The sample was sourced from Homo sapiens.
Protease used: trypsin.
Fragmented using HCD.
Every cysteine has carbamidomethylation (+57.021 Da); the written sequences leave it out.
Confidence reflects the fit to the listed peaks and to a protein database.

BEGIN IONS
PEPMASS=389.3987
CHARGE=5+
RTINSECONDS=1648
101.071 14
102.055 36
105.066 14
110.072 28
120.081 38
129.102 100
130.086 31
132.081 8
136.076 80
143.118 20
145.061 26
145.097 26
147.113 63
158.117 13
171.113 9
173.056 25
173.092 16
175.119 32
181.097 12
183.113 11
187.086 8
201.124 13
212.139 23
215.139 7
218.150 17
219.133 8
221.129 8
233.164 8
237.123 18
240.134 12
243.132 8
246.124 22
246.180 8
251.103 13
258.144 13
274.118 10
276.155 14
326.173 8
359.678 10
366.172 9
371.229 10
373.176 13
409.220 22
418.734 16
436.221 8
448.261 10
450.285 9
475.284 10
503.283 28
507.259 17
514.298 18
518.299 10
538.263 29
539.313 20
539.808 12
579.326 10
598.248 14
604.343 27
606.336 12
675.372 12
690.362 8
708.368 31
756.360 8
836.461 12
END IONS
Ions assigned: 129.10 [y1-H2O], 136.08 [imm Y], 147.11 [y1], 120.08 [imm F], 102.06 [imm E], 130.09 [y1-NH3], 708.37 [y5], 539.31 [y9 2+], 418.73 [y6 2+], 101.07 [imm Q], 836.46 [y6], 579.33 [y4], 475.28 [y7 2+], 371.23 [internal LKE], 450.29 [y3], 690.36 [y5-H2O]
Rank 1: SQNKEDYAGLKEEFRK isolated at M+1
Certainty: fairly high
Competing matches: none close
Modified residues: none; Chemical formula: C84H132N24O29; Calculated monoisotopic mass: 1940.9592 Da; Intensity explained: 40%; Backbone bonds with an ion: 7 of 15; Protein: Glutathione S-transferase omega-1 (GSTO1, P78417); Protein positions: 133-148; Protein's organism: Homo sapiens; Stretches of unproven order: S1-Y7, A8-G9, F14-R15